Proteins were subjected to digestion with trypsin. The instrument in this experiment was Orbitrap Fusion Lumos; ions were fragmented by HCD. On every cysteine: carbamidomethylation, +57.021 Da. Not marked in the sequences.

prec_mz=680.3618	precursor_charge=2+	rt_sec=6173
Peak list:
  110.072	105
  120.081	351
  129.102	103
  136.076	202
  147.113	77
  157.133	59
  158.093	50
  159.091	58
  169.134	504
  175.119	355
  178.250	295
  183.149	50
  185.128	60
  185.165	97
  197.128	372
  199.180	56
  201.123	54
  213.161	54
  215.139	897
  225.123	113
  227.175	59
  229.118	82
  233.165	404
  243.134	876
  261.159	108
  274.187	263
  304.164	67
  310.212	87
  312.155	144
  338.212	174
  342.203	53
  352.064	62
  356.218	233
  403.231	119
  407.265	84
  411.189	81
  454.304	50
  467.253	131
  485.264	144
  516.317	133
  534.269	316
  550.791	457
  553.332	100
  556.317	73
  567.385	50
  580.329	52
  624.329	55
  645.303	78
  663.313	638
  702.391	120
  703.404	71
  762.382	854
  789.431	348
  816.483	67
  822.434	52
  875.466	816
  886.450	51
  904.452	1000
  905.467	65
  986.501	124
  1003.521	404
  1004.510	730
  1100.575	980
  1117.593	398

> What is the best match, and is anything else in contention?
ELLELVEMEVR (very strong)

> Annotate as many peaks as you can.
y1-NH3 158.093 | y1 175.119 | LV-CO internal 185.165 | LL-CO internal 199.180 | VE-CO internal 201.123 | LV internal 213.161 | a2 215.139 | b2-H2O 225.123 | LL internal 227.175 | VE internal 229.118 | b2 243.134 | y2 274.187 | ELV internal 342.203 | b3 356.218 | y3 403.231 | b4-H2O 467.253 | b4 485.264 | y4 534.269 | y9-NH3++ 550.791 | b5-H2O 580.329 | y5-H2O 645.303 | y5 663.313 | y6 762.382 | y7 875.466 | y8-H2O 986.501 | y8 1004.510 | y9-NH3 1100.575 | y9 1117.593

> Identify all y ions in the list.
y1, y2, y3, y4, y5, y6, y7, y8 and y9.

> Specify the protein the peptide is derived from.
Elongation factor Tu (tuf, Q2RFP5), residues 145 to 155 (shared; other genes: 1).

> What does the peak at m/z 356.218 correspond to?
The signal at m/z 356.218 corresponds to b3, namely the first 3 residues (ELL), charge 1+.